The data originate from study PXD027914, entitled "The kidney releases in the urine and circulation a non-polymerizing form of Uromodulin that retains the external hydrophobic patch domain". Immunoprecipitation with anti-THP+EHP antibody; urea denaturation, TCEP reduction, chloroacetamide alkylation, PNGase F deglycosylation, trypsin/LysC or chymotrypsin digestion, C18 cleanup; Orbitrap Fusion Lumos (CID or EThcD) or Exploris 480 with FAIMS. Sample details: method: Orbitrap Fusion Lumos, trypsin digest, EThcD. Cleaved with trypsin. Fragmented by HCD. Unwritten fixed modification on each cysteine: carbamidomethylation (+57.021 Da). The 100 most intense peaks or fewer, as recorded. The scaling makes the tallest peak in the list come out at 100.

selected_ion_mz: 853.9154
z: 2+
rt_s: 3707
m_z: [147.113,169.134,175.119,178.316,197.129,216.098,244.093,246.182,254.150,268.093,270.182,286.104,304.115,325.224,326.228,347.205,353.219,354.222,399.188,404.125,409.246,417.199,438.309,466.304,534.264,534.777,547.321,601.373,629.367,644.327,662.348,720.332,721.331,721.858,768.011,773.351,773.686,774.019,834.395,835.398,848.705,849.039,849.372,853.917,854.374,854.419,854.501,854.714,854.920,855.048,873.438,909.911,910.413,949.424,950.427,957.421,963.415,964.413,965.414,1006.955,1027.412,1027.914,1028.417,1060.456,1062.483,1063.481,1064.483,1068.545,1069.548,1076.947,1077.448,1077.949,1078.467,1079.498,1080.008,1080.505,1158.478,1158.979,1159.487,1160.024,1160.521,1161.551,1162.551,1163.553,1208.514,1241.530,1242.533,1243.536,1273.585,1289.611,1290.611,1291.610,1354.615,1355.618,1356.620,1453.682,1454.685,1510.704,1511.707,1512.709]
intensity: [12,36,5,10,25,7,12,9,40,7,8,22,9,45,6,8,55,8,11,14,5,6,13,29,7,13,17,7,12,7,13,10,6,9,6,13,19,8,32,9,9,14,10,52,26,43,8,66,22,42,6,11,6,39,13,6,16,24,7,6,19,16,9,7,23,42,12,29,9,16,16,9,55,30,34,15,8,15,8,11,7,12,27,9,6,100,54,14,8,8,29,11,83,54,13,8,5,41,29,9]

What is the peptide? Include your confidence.
PVGVLYEDGDDTVATR (prob. 99%)

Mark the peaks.
169.134: a2, 175.119: y1, 197.129: b2, 254.150: b3, 270.182: int GVL, 325.224: a4, 326.228: a4 isotope, 347.205: y3, 353.219: b4, 354.222: b4 isotope, 438.309: a5, 466.304: b5, 547.321: y5, 601.373: a6, 629.367: b6, 662.348: y6, 834.395: y8, 835.398: y8 isotope, 853.917: p 2+, 854.419: p 2+ isotope, 854.920: p 2+ 2nd isotope, 873.438: b8, 949.424: y9, 950.427: y9 isotope, 1060.456: y10-H2O, 1078.467: y10, 1241.530: y11, 1242.533: y11 isotope, 1243.536: y11 2nd isotope, 1354.615: y12, 1355.618: y12 isotope, 1356.620: y12 2nd isotope, 1453.682: y13, 1454.685: y13 isotope, 1510.704: y14, 1511.707: y14 isotope, 1512.709: y14 2nd isotope

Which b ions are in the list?
b2, b3, b4, b5, b6 and b8.

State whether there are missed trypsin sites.
No missed sites.

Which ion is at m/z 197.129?
At m/z 197.129 the ion is b2, which denotes the first 2 residues (PV), charge 1+.